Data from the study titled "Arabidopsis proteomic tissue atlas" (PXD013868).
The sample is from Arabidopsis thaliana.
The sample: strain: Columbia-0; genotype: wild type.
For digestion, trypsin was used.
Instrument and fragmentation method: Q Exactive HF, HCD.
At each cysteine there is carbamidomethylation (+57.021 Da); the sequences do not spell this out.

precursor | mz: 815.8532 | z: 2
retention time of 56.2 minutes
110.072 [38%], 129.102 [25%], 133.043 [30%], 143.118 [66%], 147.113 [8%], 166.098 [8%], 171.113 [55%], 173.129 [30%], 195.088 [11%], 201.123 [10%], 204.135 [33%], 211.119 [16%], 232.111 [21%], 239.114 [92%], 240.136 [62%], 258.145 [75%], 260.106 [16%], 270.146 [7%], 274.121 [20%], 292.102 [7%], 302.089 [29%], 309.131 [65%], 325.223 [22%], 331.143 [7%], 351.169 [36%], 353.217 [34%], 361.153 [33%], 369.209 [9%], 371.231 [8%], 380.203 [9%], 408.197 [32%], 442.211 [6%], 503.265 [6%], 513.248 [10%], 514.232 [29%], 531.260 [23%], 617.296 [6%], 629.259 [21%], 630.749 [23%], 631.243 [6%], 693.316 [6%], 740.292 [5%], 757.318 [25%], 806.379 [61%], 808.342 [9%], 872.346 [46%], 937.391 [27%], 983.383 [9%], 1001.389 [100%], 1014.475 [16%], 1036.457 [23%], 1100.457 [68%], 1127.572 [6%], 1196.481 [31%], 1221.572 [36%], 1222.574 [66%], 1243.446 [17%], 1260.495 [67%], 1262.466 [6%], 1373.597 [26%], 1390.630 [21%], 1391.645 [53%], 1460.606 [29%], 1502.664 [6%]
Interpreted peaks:
ion	m/z
y1 +K	147.11
y2 +G	204.14
y3 +M(ox)	351.17
y4 +Y	514.23
y5 +D	629.26
y6 +Q	757.32
y7 +D	872.35
y8 +E	1001.39
y9 +V	1100.46
y10 +C	1260.50
y10^2	630.75
y12 +SL	1460.61
b2 +AV	171.11
b3 +S	258.15
b4 +L	371.23
b5 +C	531.26
y1-18	129.10
y6-17	740.29
y8-64	937.39
y8-18	983.38
y9-64	1036.46
b3-18	240.14
b4-18	353.22
b5-18	513.25
a2	143.12
a5	503.27
internal SL-28	173.13
internal SL	201.12
internal CV-28	232.11
internal CV	260.11
internal LC	274.12
internal SLC	361.15
Imm-C(cam)	133.04
Call: AVSLCVEDQDYM(ox)GK
Probability correct: 0.90
Lower-ranked matches: -
Modifications: oxidation on M12 | Molecular formula: C67H107N17O26S2 | Mass error: -5.9 ppm | Bond coverage: 12 of 13 | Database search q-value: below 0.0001 | Measured neutral mass: 1629.692 Da | Residues whose order the peaks leave open: A1-V2